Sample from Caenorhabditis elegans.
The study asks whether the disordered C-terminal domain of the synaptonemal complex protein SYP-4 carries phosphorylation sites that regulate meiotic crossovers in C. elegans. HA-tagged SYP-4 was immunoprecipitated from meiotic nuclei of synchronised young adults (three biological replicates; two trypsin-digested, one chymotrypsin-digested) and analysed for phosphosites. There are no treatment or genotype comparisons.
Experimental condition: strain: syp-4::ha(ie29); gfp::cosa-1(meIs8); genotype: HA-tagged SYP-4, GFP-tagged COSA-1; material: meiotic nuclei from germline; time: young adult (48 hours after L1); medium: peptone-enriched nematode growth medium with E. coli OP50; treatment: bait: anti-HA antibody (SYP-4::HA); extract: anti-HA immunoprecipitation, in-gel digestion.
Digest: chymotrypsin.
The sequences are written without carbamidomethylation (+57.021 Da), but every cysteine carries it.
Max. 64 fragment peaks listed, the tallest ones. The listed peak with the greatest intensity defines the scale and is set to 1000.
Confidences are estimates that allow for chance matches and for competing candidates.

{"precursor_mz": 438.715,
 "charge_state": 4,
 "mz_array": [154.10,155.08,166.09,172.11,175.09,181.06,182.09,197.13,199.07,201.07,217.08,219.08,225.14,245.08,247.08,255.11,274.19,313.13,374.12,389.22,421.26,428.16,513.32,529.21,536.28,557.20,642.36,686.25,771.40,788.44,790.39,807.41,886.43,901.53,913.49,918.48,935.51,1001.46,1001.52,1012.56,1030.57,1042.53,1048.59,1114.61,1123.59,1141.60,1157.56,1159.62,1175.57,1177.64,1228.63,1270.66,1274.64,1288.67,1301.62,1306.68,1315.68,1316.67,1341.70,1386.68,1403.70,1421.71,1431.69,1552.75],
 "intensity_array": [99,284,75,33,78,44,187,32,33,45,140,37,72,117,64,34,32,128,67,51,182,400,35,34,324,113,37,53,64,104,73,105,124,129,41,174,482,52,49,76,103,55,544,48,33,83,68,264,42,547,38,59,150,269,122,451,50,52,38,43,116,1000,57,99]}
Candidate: QAMDEEIKRDDRVF
ID confidence: 0.99
Chemical formula: C73H118N22O26S
Calculated mass: 1750.8308 Da
Share of listed intensity explained: 70%
Bond coverage: 10 of 13
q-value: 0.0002
Organism: Caenorhabditis elegans
Precursor neutral mass: 1750.831 Da
Termini: one end was not made by the enzyme
Stretches of unproven order: Q1-A2, R9-D10, R12-V13
Fragment ions:
- 166.09: y1
- 421.26: y3
- 536.28: y4
- 807.41: y6
- 935.51: y7
- 1048.59: y8
- 1177.64: y9
- 1306.68: y10
- 1421.71: y11
- 1552.75: y12
- 790.39: y6-NH3
- 918.48: y7-NH3
- 1159.62: y9-H2O
- 1288.67: y10-H2O
- 1403.70: y11-H2O
- 182.09: b2-H2O
- 313.13: b3-H2O
- 428.16: b4-H2O
- 557.20: b5-H2O
- 686.25: b6-H2O
- 172.11: a2
- 217.08: DE-CO internal
- 219.08: MD-CO internal
- 245.08: DE internal
- 247.08: MD internal
- 374.12: DEE internal
- 513.32: IKRD internal